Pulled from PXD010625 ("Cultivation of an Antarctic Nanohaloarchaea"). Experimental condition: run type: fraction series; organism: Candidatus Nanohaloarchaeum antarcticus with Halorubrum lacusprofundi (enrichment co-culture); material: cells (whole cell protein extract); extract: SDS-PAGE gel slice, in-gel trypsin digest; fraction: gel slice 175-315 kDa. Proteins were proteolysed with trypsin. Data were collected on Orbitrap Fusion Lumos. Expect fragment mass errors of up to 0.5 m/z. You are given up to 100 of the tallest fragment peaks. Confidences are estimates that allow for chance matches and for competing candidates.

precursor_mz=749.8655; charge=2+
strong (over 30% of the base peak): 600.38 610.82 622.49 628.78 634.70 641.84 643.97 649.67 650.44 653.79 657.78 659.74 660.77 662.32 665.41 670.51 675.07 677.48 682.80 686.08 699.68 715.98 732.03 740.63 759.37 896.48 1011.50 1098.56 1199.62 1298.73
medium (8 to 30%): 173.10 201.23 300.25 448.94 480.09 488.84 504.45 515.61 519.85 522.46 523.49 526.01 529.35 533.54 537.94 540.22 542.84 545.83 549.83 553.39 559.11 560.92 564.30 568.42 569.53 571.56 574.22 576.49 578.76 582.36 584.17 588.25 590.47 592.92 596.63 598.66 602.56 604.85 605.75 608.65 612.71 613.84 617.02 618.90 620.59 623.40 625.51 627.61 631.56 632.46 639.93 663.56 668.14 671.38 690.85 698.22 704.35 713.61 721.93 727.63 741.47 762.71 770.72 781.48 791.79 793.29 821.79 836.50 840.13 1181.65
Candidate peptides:
1. TVVTSDHGNNLGER | confident
Mods: none
Error: -0.5 ppm
Share of listed intensity explained: 24%
Bond coverage: 8 of 13
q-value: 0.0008
Measured neutral mass: 1497.716 Da
Fragment assignments: a2 (173.10) | b2 (201.23) | b3 (300.25) | y8++ (448.94) | y10++ (549.83) | y5 (588.25) | y11++ (600.38) | y13++ (699.68) | prec-H2O++ (740.63) | y7 (759.37) | y8 (896.48) | y9 (1011.50) | y10 (1098.56) | y11 (1199.62) | y12 (1298.73)